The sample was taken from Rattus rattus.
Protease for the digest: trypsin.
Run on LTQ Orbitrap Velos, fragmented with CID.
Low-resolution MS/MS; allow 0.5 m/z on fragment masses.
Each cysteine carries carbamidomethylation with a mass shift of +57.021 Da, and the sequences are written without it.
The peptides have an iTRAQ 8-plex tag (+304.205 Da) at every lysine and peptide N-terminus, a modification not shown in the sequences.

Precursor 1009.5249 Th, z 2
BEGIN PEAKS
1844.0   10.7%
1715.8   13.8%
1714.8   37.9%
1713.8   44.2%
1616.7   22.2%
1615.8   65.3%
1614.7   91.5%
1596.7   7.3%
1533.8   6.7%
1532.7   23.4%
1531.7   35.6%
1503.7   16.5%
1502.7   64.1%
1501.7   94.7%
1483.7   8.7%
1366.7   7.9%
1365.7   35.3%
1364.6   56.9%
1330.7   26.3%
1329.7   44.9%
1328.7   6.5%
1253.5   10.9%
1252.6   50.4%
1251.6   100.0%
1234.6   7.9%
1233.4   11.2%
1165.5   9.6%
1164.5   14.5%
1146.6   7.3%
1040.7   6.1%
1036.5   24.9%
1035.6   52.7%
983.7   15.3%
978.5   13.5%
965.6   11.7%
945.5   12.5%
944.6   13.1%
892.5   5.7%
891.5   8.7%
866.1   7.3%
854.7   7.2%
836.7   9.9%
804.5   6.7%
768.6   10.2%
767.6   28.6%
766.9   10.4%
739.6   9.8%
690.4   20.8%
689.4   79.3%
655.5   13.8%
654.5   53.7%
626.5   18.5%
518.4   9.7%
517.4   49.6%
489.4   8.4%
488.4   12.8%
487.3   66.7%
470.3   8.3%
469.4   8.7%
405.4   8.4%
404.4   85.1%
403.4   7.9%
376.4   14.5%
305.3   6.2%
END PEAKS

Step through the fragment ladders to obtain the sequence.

With m/z 1009.5249 and charge 2+, the precursor has a neutral mass of 2017.035 Da.

y ladder (C-terminus first), start = water + proton (19.018):
y? 487.3: +468.3 = a gap that this step does not resolve
y? 689.4: +202.1 = possibly A + M, or D + S, or T + T
y? 804.5: +115.1 = D
y? 891.5: +87.0 = S
y? 978.5: +87.0 = S
y? 1035.6: +57.1 = G
y? 1164.5: +128.9 = E
y? 1251.6: +87.1 = S
y? 1364.6: +113.0 = L/I
y? 1501.7: +137.1 = H
y? 1614.7: +113.0 = L/I
Beyond the last y ion, up to the whole peptide (MH+): 403.3 = V with the terminal +304.21

Beginning at a proton (1.007), read the b ions from the N-terminus:
b1 404.4: +403.4 = V with the terminal +304.21
b2 517.4: +113.0 = L/I
b3 654.5: +137.1 = H
b4 767.6: +113.1 = L/I
b5 854.7: +87.1 = S
b6 983.7: +129.0 = E
b7 1040.7: +57.0 = G
b? 1329.7: +289.0 = possibly C(+57.02) + E
b? 1531.7: +202.0 = possibly A + M, or D + S, or T + T
b? 1844.0: +312.3 = a mass that would fit R + R
The gap from the last b ion to the whole peptide (MH+, less water) is 156.0, which corresponds to R

Combined: VLHLSEGSSD(202.0 Da)(312.3 Da)R. These steps give only the mass of each gap. Each L may be isoleucine.

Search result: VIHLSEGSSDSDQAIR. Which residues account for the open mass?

202.0 = SD (calculated 202.059)
312.3 = QAI (calculated 312.180)
Its calculated mass is 2017.038 Da, and the precursor gives 2017.035.

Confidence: very high
Explained peaks: 1251.6 -> y12, 1501.7 -> y14, 1614.7 -> y15, 404.4 -> b1, 689.4 -> y6, 487.3 -> y4, 1615.8 -> y15 isotope, 1502.7 -> y14 isotope, 1364.6 -> y13, 654.5 -> b3, 1035.6 -> y10, 1252.6 -> y12 isotope, 517.4 -> b2, 1329.7 -> b10, 1713.8 -> b14-NH3, 1714.8 -> b14-NH3 isotope, 1531.7 -> b12, 1365.7 -> y13 isotope, 767.6 -> b4, 1330.7 -> b10 isotope, 1036.5 -> y10 isotope, 1532.7 -> b12 isotope, 690.4 -> y6 isotope, 626.5 -> a3, 983.7 -> b6, 376.4 -> a1, 1164.5 -> y11, 655.5 -> b3 isotope, 978.5 -> y9, 488.4 -> y4 isotope, 965.6 -> b6-H2O, 1844.0 -> b15, 768.6 -> b4 isotope, 836.7 -> b5-H2O, 739.6 -> a4, 1165.5 -> y11 isotope, 1483.7 -> y14-H2O, 469.4 -> y4-H2O, 891.5 -> y8, 405.4 -> b1 isotope, 866.1 -> b14++, 1146.6 -> y11-H2O, 1596.7 -> y15-H2O, 854.7 -> b5, 804.5 -> y7, 1040.7 -> b7, 892.5 -> y8 isotope